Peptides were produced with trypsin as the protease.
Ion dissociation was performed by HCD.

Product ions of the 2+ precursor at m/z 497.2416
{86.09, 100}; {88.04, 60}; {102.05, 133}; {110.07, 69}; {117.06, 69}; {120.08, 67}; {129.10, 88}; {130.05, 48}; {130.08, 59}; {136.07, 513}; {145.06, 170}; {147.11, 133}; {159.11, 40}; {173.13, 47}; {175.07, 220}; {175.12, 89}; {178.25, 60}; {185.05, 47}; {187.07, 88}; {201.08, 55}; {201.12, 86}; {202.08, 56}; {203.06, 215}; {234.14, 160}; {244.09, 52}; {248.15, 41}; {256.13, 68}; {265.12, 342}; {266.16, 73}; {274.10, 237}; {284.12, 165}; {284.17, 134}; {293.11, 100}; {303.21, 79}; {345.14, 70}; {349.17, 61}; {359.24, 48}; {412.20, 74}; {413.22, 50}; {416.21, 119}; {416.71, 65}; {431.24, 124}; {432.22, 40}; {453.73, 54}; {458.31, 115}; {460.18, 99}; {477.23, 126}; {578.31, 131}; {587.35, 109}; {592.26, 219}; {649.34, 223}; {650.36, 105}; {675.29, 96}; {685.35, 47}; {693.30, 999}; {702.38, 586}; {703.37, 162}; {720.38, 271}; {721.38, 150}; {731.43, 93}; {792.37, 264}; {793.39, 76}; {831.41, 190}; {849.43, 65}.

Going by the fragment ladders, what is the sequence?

The precursor at m/z 497.2416, charge 2+, has a neutral mass of 992.469 Da.

y series, C-terminal end first, starting from the mass of water plus a proton (19.018):
y1 147.11: +128.09 = K
y2 284.17: +137.06 = H
y3 431.24: +147.07 = F
y4 578.31: +147.07 = F
y5 649.34: +71.03 = A
y6 720.38: +71.04 = A
y7 849.43: +129.05 = E
Step from the last y ion to MH+: 144.05 = a gap consistent with G + S

The b series is read from the N-terminus and starts from a proton (1.007):
b2 145.06: +144.05 = a gap consistent with G + S
b3 274.10: +129.04 = E
b4 345.14: +71.04 = A

From these steps alone: [gap 144.05]EAAFFHK.

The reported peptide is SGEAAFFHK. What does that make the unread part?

Gap 144.05 -> SG (144.053)
The whole peptide comes to 992.472 Da, against 992.469 measured.

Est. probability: 99%
Ions assigned: 102.05 [imm(E)], 110.07 [imm(H)], 117.06 [a2], 120.08 [imm(F)], 129.10 [y1-H2O], 130.08 [y1-NH3], 145.06 [b2], 147.11 [y1], 274.10 [b3], 284.17 [y2], 345.14 [b4], 416.21 [y7-H2O++], 431.24 [y3], 453.73 [y8++], 578.31 [y4], 649.34 [y5], 703.37 [y6-NH3], 720.38 [y6], 831.41 [y7-H2O], 849.43 [y7]